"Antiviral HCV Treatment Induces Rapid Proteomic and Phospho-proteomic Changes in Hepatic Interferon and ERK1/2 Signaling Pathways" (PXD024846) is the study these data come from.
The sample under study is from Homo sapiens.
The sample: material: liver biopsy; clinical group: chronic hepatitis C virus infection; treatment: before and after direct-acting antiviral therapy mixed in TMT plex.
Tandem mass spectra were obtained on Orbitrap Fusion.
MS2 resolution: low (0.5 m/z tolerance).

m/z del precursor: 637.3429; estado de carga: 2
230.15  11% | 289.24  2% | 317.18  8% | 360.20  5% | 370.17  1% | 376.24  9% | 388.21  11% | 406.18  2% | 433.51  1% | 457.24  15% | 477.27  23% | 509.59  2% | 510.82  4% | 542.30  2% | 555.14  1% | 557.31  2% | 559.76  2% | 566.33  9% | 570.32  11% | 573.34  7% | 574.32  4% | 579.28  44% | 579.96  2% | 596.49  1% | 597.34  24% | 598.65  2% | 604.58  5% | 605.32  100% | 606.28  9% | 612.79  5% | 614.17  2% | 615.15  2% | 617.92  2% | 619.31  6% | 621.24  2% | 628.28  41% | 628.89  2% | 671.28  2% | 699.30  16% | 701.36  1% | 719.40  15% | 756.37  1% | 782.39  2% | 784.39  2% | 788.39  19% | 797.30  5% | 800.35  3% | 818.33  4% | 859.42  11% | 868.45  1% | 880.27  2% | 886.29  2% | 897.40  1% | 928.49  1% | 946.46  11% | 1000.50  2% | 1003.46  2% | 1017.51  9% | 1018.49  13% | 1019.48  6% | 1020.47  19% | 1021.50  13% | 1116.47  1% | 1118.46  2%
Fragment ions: y1 376.24, y2 477.27, y3 606.28, y4 719.40, b1 317.18, b2 388.21, b5 797.30, y5-H3PO4 788.39, y6-H3PO4 859.42, b3-H3PO4 457.24, b4-H3PO4 570.32, b5-H3PO4 699.30, b6-H3PO4 800.35, prec-H2O^2+ 628.28
Proposed peptide: (+229.16)-SAS(+79.97)LETK(+229.16) [0.99]
Modified residues: a TMT 6/10/11-plex tag on the N-terminus, phosphorylation on S3 and a TMT 6/10/11-plex tag on K7
Formula: C46[13C]8H95N10[15N]2O20P
Calculated mass: 1272.6732 Da
Share of listed intensity explained: 36%
Bond coverage: 6 of 6
Residues whose order the peaks leave open: none